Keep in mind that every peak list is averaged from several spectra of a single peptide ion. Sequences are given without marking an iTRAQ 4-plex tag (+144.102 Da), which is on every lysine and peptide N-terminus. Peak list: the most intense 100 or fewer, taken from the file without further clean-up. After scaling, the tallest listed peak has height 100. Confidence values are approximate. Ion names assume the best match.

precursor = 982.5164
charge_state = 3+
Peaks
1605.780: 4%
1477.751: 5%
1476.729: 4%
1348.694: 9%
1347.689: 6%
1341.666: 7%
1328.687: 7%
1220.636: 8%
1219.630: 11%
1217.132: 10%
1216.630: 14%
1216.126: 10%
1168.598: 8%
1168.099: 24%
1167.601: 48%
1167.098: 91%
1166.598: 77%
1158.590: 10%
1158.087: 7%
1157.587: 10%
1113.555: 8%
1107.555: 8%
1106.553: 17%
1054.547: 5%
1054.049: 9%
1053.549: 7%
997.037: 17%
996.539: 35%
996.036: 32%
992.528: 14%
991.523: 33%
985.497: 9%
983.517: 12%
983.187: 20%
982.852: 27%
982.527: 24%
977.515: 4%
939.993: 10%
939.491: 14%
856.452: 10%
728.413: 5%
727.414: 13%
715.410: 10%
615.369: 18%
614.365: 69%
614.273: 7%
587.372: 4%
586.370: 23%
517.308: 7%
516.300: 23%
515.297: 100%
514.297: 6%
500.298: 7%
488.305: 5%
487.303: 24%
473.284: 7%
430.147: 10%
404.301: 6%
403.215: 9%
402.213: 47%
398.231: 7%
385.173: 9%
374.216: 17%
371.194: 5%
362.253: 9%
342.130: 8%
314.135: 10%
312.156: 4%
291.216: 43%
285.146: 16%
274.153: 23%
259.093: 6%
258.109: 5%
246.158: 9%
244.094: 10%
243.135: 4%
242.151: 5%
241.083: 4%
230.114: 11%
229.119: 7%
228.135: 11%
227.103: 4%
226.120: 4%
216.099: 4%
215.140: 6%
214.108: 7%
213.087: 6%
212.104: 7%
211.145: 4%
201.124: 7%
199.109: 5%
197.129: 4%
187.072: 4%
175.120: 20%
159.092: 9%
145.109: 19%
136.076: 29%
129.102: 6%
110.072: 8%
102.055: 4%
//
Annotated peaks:
- y1, 175.120
- y3, 374.216
- y4, 473.284
- y5, 586.370
- y6, 715.410
- y8, 991.523
- y9, 1106.553
- y10, 1219.630
- y11, 1347.689
- y12, 1476.729
- y13, 1605.780
- y14^2+, 939.491
- y15^2+, 996.036
- y16^2+, 1053.549
- y18^2+, 1166.598
- y19^2+, 1216.126
- b1, 274.153
- b2, 402.213
- b3, 515.297
- b4, 614.365
- y18-H2O^2+, 1157.587
- a1, 246.158
- a3, 487.303
- precursor^3+, 982.527
- internal VP, 197.129
- internal PE-CO, 199.109
- internal DI-CO, 201.124
- internal EI-CO, 215.140
- internal PE, 227.103
- internal DI, 229.119
- internal EQ-CO, 230.114
- internal EE-H2O, 241.083
- internal QL, 242.151
- internal EI, 243.135
- internal EQ, 258.109
- internal EE, 259.093
- internal PED, 342.130
- internal EQL, 371.194
- internal PEDIK, 727.414
- internal PEDIKE, 856.452
- imm E, 102.055
- tag ion, 145.109
- b2 iso1, 403.215
- a3 iso1, 488.305
- b3 iso1, 516.300
- b3 iso2, 517.308
- y5 iso1, 587.372
- b4 iso1, 615.369
- internal PEDIK iso1, 728.413
- y14^2+ iso1, 939.993
- precursor^3+ iso1, 982.852
- precursor^3+ iso2, 983.187
- precursor^3+ iso3, 983.517
- y8 iso1, 992.528
- y15^2+ iso1, 996.539
- y15^2+ iso2, 997.037
- y16^2+ iso1, 1054.049
- y16^2+ iso2, 1054.547
- y9 iso1, 1107.555
- y18-H2O^2+ iso1, 1158.087
- y18-H2O^2+ iso2, 1158.590
- y18^2+ iso1, 1167.098
- y18^2+ iso2, 1167.601
- y18^2+ iso3, 1168.099
- y19^2+ iso1, 1216.630
- y19^2+ iso2, 1217.132
- y10 iso1, 1220.636
- y11 iso1, 1348.694
- y12 iso1, 1477.751
Call: EQLVPEDIKEEQLDFEEIVAQR
Conf.: very strong, 99%
Mods: only the fixed ones; Molecular formula: C124[13C]6H209N31[15N]2O44; Calculated mass: 2944.5273 Da; Matched intensity: 81%; Bonds covered: 18 of 21; Residues whose order the peaks leave open: P5-E6, F15-E16, A20-Q21

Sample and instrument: Sample from Plasmodium falciparum. The technique used to fragment the peptides was HCD.